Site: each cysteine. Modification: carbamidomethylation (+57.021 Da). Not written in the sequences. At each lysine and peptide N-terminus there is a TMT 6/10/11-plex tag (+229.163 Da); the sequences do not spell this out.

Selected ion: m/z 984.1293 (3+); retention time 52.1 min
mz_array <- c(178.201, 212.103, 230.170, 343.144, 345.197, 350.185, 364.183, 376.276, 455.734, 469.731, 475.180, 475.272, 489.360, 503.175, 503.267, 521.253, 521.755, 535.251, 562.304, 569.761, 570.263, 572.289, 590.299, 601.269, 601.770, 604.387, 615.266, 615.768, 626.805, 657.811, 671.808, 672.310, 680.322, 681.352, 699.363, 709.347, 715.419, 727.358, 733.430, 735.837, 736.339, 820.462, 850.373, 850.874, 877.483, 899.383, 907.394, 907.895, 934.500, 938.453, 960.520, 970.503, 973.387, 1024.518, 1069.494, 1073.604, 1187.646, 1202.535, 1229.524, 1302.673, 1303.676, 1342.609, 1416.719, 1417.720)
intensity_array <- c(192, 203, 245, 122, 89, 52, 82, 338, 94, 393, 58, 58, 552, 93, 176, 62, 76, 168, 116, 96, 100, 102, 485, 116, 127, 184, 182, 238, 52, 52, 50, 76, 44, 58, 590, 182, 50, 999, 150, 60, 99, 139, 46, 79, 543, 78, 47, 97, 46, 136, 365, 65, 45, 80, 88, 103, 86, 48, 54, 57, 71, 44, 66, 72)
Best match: DGTSHPNMCLQNDNLM[Oxidation]GSEDLK, probability 99%
Molecular formula: C114[13C]8H198N32[15N]2O44S3
Theoretical neutral mass: 2949.3672 Da
Precursor mass error: -0.4 ppm
Species: Mus musculus
Precursor neutral mass: 2949.366 Da
Order not shown by the fragments: G2-T3, P6-N7, N12-D13
What each peak is:
mz,ion
212.10,int PN
230.17,whole tag
343.14,int PNM
345.20,b_1
364.18,b_5++
376.28,y_1
469.73,b_7++
475.27,a_3
489.36,y_2
503.18,int PNMC
503.27,b_3
535.25,b_8++
562.30,a_4
572.29,b_4-H2O
590.30,b_4
604.39,y_3
615.27,b_9++
615.77,b_9++ iso1
671.81,b_10++
672.31,b_10++ iso1
699.36,a_5
709.35,b_5-H2O
715.42,y_4-H2O
727.36,b_5
733.43,y_4
735.84,b_11++
736.34,b_11++ iso1
820.46,y_5
850.37,b_13++
850.87,b_13++ iso1
877.48,y_6
907.39,b_14++
907.90,b_14++ iso1
938.45,b_7
960.52,y_7-CH4SO
1024.52,y_7
1069.49,b_8
1073.60,y_8-CH4SO
1187.65,y_9-CH4SO
1229.52,b_9
1302.67,y_10-CH4SO
1303.68,y_10-CH4SO iso1
1342.61,b_10
1416.72,y_11-CH4SO
1417.72,y_11-CH4SO iso1

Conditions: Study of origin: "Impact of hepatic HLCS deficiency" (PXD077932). Sample: Mus musculus. Sample details: run type: fraction series; material: liver; genotype: Hlcs floxed; time: 24 h fasted; tmt mix: eGFP-injected control and iCre-injected Hlcs liver knockout; fraction: 19. For digestion, trypsin was used. Measured on Orbitrap Fusion Lumos (HCD).